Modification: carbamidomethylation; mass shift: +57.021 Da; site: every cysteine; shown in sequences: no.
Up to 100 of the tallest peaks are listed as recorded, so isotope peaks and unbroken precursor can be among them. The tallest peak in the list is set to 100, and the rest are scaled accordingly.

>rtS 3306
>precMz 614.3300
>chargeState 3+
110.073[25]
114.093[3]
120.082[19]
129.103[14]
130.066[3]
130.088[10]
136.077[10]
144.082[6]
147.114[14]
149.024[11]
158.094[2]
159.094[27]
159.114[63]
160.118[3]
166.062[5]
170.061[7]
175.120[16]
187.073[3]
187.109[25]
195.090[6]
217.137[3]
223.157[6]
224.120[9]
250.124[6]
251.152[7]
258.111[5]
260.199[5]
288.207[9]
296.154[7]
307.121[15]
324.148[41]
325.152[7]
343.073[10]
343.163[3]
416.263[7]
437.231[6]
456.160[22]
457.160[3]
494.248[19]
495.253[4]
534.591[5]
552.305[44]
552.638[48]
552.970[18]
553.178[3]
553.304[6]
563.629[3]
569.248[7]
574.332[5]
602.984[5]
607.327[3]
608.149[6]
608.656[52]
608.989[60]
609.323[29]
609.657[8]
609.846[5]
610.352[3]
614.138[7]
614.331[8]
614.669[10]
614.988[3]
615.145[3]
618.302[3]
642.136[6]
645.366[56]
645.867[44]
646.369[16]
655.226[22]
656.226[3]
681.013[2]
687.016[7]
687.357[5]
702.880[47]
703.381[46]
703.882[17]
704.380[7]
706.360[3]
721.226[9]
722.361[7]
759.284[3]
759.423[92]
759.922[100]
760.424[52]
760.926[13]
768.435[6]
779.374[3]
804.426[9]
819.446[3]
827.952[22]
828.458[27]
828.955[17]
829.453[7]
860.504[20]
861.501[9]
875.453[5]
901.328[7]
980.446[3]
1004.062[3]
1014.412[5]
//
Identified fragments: 110.073 -> imm(H); 120.082 -> imm(F); 158.094 -> y1-NH3; 159.094 -> imm(W); 175.120 -> y1; 187.073 -> internal DA; 223.157 -> internal HL-CO; 251.152 -> internal HL; 258.111 -> internal DAA; 288.207 -> y2; 296.154 -> a2; 324.148 -> b2; 325.152 -> b2 isotope; 416.263 -> y3; 437.231 -> b3; 552.305 -> y14+++; 552.638 -> y14+++ isotope; 552.970 -> y14+++ 2nd isotope; 553.304 -> y14+++ 3rd isotope; 574.332 -> y9++; 608.656 -> precursor-NH3+++; 608.989 -> precursor-NH3+++ isotope; 609.323 -> precursor-NH3+++ 2nd isotope; 609.657 -> precursor-NH3+++ 3rd isotope; 609.846 -> y10++; 610.352 -> y10++ isotope; 614.331 -> precursor+++; 614.669 -> precursor+++ isotope; 645.366 -> y11++; 645.867 -> y11++ isotope; 646.369 -> y11++ 2nd isotope; 702.880 -> y12++; 703.381 -> y12++ isotope; 703.882 -> y12++ 2nd isotope; 704.380 -> y12++ 3rd isotope; 759.423 -> y13++; 759.922 -> y13++ isotope; 760.424 -> y13++ 2nd isotope; 760.926 -> y13++ 3rd isotope; 819.446 -> y14-NH3++; 827.952 -> y14++; 828.458 -> y14++ isotope; 828.955 -> y14++ 2nd isotope; 829.453 -> y14++ 3rd isotope; 860.504 -> y7; 861.501 -> y7 isotope
What it could be:
1) WHLDAAMRPSFLQLR | 99%
Modified residues: none
Molecular formula: C84H129N25O20S
Matched intensity: 71%
Bonds covered: 10 of 14
Protein match: Tyrosine-protein kinase CSK (CSK, P41240)

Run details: Source organism: Homo sapiens. Peptides were fragmented with HCD.